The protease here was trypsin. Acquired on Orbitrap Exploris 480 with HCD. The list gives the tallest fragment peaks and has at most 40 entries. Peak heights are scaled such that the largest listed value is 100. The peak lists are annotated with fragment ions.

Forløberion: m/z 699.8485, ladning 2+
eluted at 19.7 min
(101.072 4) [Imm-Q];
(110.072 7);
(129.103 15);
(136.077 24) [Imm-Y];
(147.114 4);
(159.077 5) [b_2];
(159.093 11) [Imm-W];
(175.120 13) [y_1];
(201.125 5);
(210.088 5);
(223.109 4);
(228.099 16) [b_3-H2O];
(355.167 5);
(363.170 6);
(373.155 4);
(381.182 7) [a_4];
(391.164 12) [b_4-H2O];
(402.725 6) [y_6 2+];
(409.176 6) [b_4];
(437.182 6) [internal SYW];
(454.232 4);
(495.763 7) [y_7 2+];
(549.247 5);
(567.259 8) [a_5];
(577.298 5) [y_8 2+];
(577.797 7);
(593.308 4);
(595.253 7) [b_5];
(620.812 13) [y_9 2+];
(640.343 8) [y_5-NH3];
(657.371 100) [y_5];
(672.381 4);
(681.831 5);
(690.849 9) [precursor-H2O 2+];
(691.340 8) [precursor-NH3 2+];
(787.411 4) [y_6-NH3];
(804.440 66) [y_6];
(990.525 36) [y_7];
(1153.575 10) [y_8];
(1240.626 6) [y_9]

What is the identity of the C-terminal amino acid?
Arginine (R).

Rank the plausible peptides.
{"GTSYWFPKQER": "99%"}

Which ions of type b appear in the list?
b2, b4 and b5.